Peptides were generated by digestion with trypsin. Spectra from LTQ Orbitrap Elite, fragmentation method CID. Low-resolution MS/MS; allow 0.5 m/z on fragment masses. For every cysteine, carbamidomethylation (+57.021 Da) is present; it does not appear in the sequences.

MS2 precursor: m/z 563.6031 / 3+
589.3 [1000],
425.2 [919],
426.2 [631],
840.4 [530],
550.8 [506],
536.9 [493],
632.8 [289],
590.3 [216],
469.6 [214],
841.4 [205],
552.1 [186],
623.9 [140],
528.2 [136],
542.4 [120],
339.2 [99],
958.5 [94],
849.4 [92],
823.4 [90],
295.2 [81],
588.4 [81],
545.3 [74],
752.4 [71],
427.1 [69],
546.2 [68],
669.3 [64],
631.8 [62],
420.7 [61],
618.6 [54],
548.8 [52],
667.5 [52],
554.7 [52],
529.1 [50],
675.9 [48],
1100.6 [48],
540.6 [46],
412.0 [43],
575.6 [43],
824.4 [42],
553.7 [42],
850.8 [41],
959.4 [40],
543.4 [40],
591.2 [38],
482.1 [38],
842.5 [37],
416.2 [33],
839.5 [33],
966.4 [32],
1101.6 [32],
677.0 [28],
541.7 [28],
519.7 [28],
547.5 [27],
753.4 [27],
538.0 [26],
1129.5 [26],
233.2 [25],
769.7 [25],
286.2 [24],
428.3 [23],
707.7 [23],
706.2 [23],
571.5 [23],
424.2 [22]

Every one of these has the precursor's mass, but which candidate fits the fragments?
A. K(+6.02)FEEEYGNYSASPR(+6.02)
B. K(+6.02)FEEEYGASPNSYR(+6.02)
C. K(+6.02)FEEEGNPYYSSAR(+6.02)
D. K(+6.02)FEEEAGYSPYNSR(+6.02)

C
Match counts for b and y ions: 4 for A, 4 for B, 18 for C and 4 for D.

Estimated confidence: 0.99
Ions assigned: {"295.2": "y5++", "339.2": "y3", "420.7": "b7++", "425.2": "y7++", "469.6": "b8++", "550.8": "b9++", "589.3": "y5", "590.3": "y5 13C", "632.8": "b10++", "669.3": "b5", "675.9": "b11++", "752.4": "y6", "753.4": "y6 13C", "823.4": "b7-NH3", "824.4": "b7-NH3 13C", "840.4": "b7", "841.4": "b7 13C", "849.4": "y7", "1100.6": "b9", "1101.6": "b9 13C"}